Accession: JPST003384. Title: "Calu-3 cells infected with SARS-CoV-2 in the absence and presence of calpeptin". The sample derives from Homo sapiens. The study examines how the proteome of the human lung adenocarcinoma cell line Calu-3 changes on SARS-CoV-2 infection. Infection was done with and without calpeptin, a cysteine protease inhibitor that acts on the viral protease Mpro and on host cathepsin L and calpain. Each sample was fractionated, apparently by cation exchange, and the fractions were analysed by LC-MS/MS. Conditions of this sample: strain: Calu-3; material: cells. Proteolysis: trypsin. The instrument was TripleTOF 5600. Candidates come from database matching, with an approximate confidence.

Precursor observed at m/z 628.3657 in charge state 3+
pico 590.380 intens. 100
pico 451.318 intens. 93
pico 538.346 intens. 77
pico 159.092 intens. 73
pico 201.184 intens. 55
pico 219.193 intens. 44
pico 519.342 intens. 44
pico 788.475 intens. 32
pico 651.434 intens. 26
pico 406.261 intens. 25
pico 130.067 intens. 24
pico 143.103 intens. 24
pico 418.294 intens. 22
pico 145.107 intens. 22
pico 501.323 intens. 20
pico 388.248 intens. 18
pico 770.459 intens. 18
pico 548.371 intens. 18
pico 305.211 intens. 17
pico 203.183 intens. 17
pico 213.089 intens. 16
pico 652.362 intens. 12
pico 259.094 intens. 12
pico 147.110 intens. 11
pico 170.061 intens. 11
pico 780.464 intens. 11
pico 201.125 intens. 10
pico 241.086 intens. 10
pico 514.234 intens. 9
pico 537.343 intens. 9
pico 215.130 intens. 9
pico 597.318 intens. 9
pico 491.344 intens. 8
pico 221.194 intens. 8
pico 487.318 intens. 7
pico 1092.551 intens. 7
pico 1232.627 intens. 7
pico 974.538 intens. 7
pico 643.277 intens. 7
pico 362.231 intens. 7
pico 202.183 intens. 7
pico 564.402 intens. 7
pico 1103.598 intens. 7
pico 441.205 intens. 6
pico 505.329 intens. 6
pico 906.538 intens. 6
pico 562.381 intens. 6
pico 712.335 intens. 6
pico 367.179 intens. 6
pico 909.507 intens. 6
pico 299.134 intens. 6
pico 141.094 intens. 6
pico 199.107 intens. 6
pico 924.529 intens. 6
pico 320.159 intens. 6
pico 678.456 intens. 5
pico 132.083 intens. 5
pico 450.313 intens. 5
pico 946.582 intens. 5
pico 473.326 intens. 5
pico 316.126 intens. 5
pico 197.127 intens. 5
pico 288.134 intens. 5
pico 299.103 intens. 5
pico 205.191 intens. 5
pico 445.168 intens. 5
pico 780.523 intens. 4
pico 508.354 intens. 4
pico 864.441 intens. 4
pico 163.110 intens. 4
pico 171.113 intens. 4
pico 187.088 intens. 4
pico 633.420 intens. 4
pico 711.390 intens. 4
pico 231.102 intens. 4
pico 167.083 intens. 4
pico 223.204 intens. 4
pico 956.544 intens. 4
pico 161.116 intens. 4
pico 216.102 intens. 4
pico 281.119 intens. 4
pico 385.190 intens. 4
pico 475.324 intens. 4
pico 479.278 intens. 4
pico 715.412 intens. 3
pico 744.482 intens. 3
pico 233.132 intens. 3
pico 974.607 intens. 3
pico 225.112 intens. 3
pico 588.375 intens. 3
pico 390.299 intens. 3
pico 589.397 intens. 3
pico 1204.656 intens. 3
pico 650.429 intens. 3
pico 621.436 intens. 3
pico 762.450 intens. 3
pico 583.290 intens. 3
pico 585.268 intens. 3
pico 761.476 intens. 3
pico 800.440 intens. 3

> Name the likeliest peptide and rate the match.
1) [+304.2054]-TLAPTWEELSK[+304.2054], probability 0.99

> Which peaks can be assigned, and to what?
y1 = 451.318, y2 = 538.346, y3 = 651.434, y4 = 780.464, y5 = 909.507, b1 = 406.261, b2 = 519.342, b3 = 590.380, b5 = 788.475, b6 = 974.538, b7 = 1103.598, b8 = 1232.627, y3-18 = 633.420, y4-18 = 762.450, b2-18 = 501.323, b5-18 = 770.459, b6-18 = 956.544, a2 = 491.344, a3 = 562.381, int(PT-28) = 171.113, int(PT) = 199.107, int(TW) = 288.134, int(WE) = 316.126, int(WEE) = 445.168, imm W = 159.092, tag ion = 305.211